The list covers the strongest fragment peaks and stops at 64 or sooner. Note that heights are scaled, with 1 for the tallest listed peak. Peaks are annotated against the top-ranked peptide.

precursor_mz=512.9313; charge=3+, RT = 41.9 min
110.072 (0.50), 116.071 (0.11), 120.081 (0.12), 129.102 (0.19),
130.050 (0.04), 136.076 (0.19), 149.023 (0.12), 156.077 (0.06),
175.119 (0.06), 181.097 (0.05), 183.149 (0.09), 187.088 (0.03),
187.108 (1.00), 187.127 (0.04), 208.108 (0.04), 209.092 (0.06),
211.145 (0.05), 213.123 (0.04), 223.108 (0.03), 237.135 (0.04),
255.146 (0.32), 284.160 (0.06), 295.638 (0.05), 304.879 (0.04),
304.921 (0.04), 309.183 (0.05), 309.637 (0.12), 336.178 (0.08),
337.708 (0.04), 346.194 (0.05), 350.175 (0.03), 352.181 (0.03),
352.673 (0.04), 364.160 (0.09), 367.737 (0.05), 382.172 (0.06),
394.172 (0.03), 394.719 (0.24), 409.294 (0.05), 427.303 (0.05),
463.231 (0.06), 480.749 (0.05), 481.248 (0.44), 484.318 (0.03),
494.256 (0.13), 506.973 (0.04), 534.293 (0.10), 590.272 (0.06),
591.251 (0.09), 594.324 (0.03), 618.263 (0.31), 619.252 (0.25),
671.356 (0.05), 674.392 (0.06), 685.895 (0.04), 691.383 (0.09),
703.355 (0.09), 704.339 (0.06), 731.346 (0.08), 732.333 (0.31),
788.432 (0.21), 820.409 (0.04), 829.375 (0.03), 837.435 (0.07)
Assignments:
immonium H	110.072
IP-CO internal	183.149
b_2-H2O	208.108
b_2-NH3	209.092
IP internal	211.145
y_2-H2O	237.135
y_2	255.146
b_6-H2O^2+	309.637
y_6^2+	346.194
PEH internal	364.160
y_7^2+	394.719
y_4-H2O	463.231
y_4	481.248
PPIPE internal	534.293
y_5	594.324
b_6-H2O	618.263
b_6-NH3	619.252
PPIPEH internal	671.356
y_6	691.383
b_7-H2O	731.346
b_7-NH3	732.333
y_7	788.432
b_8-NH3	829.375
Leading candidate: QPTGDHIPPIPEHV, 90%
Precursor error: -0.8 ppm
Bond coverage: 5 of 13
Protein match: Uncharacterized protein (HERILL_LOCUS5469, A0A7R8UL02)
Residues: 85-98
Species: Hermetia illucens
Observed mass: 1535.772 Da

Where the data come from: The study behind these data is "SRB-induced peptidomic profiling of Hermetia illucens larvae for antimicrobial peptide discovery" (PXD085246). The biological material was derived from Hermetia illucens. Recorded for this sample: material: whole larvae; time: fifth-instar larvae, 24 h after challenge; treatment: untreated control; extract: 8 M urea lysate, ultrafiltration filtrate (peptides). There was no protease digestion in this experiment. Note that the data were acquired on Q Exactive HF-X with HCD fragmentation.